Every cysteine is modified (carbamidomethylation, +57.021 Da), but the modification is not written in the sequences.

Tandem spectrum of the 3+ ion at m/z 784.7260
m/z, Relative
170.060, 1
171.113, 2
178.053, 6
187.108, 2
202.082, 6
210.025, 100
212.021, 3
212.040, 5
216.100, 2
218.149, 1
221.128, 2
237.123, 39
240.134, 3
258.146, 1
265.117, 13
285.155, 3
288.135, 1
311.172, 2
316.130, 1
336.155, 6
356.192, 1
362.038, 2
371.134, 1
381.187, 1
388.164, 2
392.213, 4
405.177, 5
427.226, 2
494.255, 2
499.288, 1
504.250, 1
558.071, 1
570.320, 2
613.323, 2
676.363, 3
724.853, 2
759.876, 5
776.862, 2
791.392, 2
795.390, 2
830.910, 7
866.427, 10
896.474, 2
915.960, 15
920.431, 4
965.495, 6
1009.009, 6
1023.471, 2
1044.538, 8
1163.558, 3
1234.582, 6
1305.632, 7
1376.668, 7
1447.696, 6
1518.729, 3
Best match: TYASVVAAAAAAAADKEDGGAVSSAK
Conf.: almost certain
PTMs: none | Error: -1.8 ppm | Backbone bonds with an ion: 18 of 25 | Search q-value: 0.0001
Ion assignments: int VA at 171.113, int SV at 187.108, y2+ at 218.149, a2+ at 237.123, int KE-H2O at 240.134, int KE at 258.146, b2+ at 265.117, int AAAA at 285.155, b3+ at 336.155, y4+ at 392.213, b4-H2O+ at 405.177, b5-H2O+ at 504.250, y8+ at 676.363, y17++ at 759.876, y9+ at 791.392, y18++ at 795.390, y19++ at 830.910, y20++ at 866.427, y21++ at 915.960, y10+ at 920.431, y22++ at 965.495, y23++ at 1009.009, y24++ at 1044.538, y12+ at 1163.558, y13+ at 1234.582, y14+ at 1305.632, y15+ at 1376.668, y16+ at 1447.696, y17+ at 1518.729

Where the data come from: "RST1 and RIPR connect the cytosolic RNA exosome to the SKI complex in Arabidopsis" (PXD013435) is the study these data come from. The sample was taken from Arabidopsis thaliana. Co-immunoprecipitation proteomics in Arabidopsis flower buds to identify partners of the cytosolic RNA exosome. GFP-tagged RST1, RIPR, RRP41, RRP45B/CER7 and RRP45A were used as baits, compared with control IPs (wild type or free GFP with anti-GFP antibodies, and anti-HA IPs). Experimental condition: strain: Col-0; material: flower buds. The enzyme used for digestion was trypsin. The spectra were recorded on Q Exactive.